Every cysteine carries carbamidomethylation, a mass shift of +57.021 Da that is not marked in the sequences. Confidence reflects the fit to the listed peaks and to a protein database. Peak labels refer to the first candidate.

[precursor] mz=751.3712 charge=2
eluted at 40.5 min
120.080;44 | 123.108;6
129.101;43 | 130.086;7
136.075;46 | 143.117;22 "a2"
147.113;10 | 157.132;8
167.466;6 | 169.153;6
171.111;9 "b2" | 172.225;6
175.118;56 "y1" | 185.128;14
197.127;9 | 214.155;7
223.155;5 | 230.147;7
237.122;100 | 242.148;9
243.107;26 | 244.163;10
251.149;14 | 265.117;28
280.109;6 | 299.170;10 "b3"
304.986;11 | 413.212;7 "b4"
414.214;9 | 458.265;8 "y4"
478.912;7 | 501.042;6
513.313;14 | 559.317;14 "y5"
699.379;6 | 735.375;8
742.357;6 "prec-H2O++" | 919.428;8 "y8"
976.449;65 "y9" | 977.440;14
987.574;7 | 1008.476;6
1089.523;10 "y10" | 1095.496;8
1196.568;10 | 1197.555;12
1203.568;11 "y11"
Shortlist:
  AVQNIGNMDTPVSR | near certain, 99%
PTMs: none | Molecular formula: C61H104N20O22S | Calculated monoisotopic mass: 1500.7355 Da | Intensity explained: 30% | Bond coverage: 8 of 13 | Neutral mass: 1500.728 Da | Residues the ladder does not order: A1-V2, N7-D9, P11-S13

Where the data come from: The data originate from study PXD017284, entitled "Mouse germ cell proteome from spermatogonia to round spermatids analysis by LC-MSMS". The sample material stems from Mus musculus. Sample details: material: male germ cells; fraction: fraction 2. Enzyme: trypsin. The instrument was Q Exactive HF, and the fragmentation method was HCD.